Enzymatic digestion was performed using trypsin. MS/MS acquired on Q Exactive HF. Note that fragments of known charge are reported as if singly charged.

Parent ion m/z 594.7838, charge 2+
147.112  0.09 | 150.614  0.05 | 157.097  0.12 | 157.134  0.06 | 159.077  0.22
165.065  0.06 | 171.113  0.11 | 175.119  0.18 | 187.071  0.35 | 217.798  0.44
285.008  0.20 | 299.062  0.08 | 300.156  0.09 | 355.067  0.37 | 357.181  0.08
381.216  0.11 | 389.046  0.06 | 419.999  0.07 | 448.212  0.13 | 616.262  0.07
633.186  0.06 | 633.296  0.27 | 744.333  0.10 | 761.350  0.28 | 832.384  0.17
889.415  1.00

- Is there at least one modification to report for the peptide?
  The answer is no.

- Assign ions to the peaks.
  175.119 -> y1 +R, 448.212 -> y4 +SGE, 633.296 -> y6 +NA, 761.350 -> y7 +Q, 832.384 -> y8 +A, 889.415 -> y9 +G, 187.071 -> b2 +DA, 300.156 -> b3 +L, 357.181 -> b4 +G, 616.262 -> y6-NH3, 744.333 -> y7-NH3, 159.077 -> a2, 171.113 -> int. LG

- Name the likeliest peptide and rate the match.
  DALGAQNASGER
ID confidence: 99%
Alternative assignments: -

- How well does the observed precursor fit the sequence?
  Calc. m/z 594.7838, error 0.0 ppm.

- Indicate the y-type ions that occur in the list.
  y1, y4, y6, y7, y8 and y9.